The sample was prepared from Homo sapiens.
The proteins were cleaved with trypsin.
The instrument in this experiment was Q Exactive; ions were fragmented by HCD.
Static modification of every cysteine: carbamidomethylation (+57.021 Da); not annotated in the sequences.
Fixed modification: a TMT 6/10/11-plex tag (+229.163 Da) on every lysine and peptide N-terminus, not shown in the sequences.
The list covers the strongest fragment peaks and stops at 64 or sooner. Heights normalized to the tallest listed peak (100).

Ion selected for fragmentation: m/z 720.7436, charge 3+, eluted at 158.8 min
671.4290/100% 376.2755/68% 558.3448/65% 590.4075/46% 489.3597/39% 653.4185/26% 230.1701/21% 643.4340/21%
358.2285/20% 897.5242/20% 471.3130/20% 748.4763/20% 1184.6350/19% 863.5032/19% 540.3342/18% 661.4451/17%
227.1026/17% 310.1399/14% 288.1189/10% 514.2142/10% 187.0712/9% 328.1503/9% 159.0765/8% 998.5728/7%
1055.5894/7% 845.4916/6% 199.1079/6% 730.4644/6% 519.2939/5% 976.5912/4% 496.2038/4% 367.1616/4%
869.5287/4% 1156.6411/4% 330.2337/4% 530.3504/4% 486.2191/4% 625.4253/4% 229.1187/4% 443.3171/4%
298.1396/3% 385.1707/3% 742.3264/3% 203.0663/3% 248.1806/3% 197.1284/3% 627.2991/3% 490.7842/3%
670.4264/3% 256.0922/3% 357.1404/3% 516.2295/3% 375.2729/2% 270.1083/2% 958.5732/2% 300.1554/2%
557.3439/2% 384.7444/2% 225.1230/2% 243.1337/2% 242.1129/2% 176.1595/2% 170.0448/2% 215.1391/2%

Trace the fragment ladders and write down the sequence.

Precursor m/z 720.7436 at 3+ works out to 2159.209 Da neutral mass.

Series: y; read from: C-terminus; start: water plus a proton (19.018):
y1 376.2755: +357.2577 = K(+229.16)
y2 489.3597: +113.0842 = L/I
y3 590.4075: +101.0478 = T
y4 661.4451: +71.0376 = A
y5 748.4763: +87.0312 = S
y6 863.5032: +115.0269 = D
y7 976.5912: +113.0880 = L/I
The whole peptide (MH+) lies 1183.63 above the last y ion, matching residues not identified by this step

Reading the b ions from the N-terminus, with a proton (1.007) as the start:
b1 358.2285: +357.2212 = Q with the terminal +229.16
b2 471.3130: +113.0845 = L/I
b3 558.3448: +87.0318 = S
b4 671.4290: +113.0842 = L/I
b6 897.5242: +226.0952 = a gap (could be E + P, in either order)
b7 998.5728: +101.0486 = T
b8 1055.5894: +57.0166 = G
b9 1184.6350: +129.0456 = E

Together the steps give QLSL[226.0952]TGELDSATLK, with each open stretch written as its mass. Each L may be isoleucine.

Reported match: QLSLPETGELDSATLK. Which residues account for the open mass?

PE weighs 226.095, for the gap of 226.0952.
Total: 2159.209 Da calculated, 2159.209 Da from the precursor.

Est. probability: 0.99
Peaks accounted for: 159.08 [int TG]; 187.07 [int GE]; 197.13 [int TL-H2O]; 199.11 [int PE-CO]; 203.07 [int DS]; 215.14 [int TL]; 225.12 [int EL-H2O]; 227.10 [int PE]; 229.12 [int LD]; 230.17 [whole tag]; 243.13 [int EL]; 270.11 [int ETG-H2O]; 288.12 [int ETG]; 300.16 [int GEL]; 310.14 [int PET-H2O]; 328.15 [int PET]; 330.23 [a1]; 358.23 [b1]; 376.28 [y1]; 385.17 [int PETG]; 443.32 [a2]; 471.31 [b2]; 489.36 [y2]; 514.21 [int PETGE]; 530.35 [a3]; 540.33 [b3-H2O]; 558.34 [b3]; 590.41 [y3]; 627.30 [int PETGEL]; 643.43 [y4-H2O]; 653.42 [b4-H2O]; 661.45 [y4]; 671.43 [b4]; 730.46 [y5-H2O]; 748.48 [y5]; 845.49 [y6-H2O]; 863.50 [y6]; 869.53 [a6]; 897.52 [b6]; 958.57 [y7-H2O]; 976.59 [y7]; 998.57 [b7]; 1055.59 [b8]; 1156.64 [a9]; 1184.64 [b9]